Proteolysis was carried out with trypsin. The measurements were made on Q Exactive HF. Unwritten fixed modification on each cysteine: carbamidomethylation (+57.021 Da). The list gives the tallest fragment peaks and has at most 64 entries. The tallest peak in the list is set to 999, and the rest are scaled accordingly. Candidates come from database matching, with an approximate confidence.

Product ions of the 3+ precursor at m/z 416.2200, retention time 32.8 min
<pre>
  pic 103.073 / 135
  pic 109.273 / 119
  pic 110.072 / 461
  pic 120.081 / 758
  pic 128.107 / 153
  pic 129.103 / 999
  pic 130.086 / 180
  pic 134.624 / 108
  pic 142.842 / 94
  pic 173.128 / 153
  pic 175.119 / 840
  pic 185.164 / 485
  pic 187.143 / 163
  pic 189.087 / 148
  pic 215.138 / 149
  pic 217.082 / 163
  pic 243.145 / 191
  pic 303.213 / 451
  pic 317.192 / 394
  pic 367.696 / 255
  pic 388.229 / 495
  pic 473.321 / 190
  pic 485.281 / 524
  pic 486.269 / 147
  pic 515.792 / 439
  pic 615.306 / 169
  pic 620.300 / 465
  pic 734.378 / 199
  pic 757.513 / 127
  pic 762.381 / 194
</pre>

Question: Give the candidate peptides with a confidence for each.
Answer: SELREFPAAAR (prob. 0.90)

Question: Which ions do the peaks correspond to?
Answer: 120.081 imm F; 175.119 y1; 189.087 a2; 217.082 b2; 243.145 y5^2; 317.192 y3; 388.229 y4; 485.281 y5; 486.269 b4; 515.792 y9^2; 615.306 b5; 734.378 a6; 762.381 b6

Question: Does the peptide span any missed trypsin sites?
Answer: The count is 1, after R4.

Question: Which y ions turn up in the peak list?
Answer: y1, y3, y4, y5 and y9.

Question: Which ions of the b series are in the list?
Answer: b2, b4, b5 and b6.